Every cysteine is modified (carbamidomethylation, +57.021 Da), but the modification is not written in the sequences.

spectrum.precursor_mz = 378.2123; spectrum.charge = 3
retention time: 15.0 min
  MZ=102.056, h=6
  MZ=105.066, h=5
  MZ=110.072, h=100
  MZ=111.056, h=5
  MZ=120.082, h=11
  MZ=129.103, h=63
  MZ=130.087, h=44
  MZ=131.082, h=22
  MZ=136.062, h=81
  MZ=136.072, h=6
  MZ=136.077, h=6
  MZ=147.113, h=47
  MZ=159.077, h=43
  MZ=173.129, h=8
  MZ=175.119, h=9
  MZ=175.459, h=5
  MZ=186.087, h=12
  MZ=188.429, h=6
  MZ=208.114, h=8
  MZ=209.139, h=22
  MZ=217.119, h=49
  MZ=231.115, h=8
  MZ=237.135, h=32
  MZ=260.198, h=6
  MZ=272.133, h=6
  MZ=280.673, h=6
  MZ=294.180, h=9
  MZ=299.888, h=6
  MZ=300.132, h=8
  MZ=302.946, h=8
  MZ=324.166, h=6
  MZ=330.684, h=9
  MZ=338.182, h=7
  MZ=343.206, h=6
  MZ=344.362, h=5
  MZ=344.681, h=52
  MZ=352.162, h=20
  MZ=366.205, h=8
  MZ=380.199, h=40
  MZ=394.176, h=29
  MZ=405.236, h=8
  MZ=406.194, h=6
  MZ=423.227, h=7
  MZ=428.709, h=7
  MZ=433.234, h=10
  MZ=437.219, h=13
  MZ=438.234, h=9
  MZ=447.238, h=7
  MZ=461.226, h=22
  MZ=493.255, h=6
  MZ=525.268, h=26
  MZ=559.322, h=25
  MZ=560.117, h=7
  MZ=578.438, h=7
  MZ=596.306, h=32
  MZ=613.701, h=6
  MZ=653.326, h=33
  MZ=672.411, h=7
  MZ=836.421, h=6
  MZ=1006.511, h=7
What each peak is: 147.113 [y1+]; 260.198 [y2+]; 559.322 [y5+]; 672.411 [y6+]; 405.236 [y7++]; 237.135 [b2+]; 324.166 [b3+]; 461.226 [b4+]; 231.115 [b4++]; 344.681 [b6++]; 380.199 [b7++]; 437.219 [b8++]; 129.103 [y1-H2O+]; 130.087 [y1-NH3+]; 428.709 [b8-NH3++]; 209.139 [a2+]; 433.234 [a4+]; 186.087 [int(NA)]; 300.132 [int(NAN)]; 338.182 [int(SHL)]; 110.072 [imm H]
Assignment: HVSHLNANIK
Estimated probability: 99%
Monoisotopic mass: 1131.6149 Da | Precursor error: +0.2 ppm | Share of listed intensity explained: 50% | Bonds covered: 8 of 9 | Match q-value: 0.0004 | Protein: NADH dehydrogenase [ubiquinone] 1 alpha subcomplex subunit 9, mitochondrial (NDUFA9, Q16795) | Measured neutral mass: 1131.615 Da | Peptide ends: one end was not made by the enzyme | Order not shown by the fragments: H1-V2

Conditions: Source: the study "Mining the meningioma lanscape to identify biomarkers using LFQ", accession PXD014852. Species of origin: Homo sapiens. Experimental condition: material: brain tumor tissue; clinical group: meningioma. The sample was digested using trypsin. Instrument and fragmentation method: Q Exactive, HCD.